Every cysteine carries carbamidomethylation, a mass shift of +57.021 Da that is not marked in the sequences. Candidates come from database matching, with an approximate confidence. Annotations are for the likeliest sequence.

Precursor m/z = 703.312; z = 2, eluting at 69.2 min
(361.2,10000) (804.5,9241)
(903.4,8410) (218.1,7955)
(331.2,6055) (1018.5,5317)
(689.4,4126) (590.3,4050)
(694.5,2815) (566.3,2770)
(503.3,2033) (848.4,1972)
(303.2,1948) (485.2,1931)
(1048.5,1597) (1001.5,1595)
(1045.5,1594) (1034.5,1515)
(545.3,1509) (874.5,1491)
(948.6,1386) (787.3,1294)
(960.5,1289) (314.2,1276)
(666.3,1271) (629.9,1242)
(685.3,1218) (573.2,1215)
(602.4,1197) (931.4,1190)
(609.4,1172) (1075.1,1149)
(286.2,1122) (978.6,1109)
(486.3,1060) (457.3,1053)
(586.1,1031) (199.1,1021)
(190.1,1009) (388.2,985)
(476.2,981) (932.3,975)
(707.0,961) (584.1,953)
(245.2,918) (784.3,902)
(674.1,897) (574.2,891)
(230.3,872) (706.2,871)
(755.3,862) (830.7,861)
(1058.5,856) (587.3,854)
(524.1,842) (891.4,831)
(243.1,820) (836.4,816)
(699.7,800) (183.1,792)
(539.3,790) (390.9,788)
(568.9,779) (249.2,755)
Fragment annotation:
m/z 190.1: a2
m/z 218.1: b2
m/z 303.2: a3
m/z 331.2: b3
m/z 361.2: y2
m/z 388.2: b4
m/z 476.2: y3
m/z 485.2: b5-H2O
m/z 503.3: b5
m/z 590.3: y4
m/z 602.4: b6
m/z 689.4: y5
m/z 694.5: parent-H2O^2
m/z 787.3: y6-NH3
m/z 804.5: y6
m/z 903.4: y7
m/z 1001.5: y8-NH3
m/z 1018.5: y8
m/z 1045.5: b10
m/z 1058.5: y9-NH3
Rank 1: CGLGDVDVNDWR
Confidence: 99%
Elemental formula: C58H88N18O21S
Theoretical neutral mass: 1404.6092 Da
Share of listed intensity explained: 60%
Cleavages seen: 9 of 11
Peptide ends: one end was not made by the enzyme
Order not shown by the fragments: C1-G2, W11-R12

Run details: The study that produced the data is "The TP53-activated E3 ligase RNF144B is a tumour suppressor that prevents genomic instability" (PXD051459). In terms of species, the sample is from Mus musculus. Conditions of this sample: material: oncogene-expressing (E1A, HRas G12V) mouse embryonic fibroblasts; genotype: control shRNA (Renilla); medium: DMEM with 10% FBS. enzyme=trypsin. The instrument was Orbitrap Eclipse, and the fragmentation method was HCD. Fragment m/z values are accurate only to about 0.5.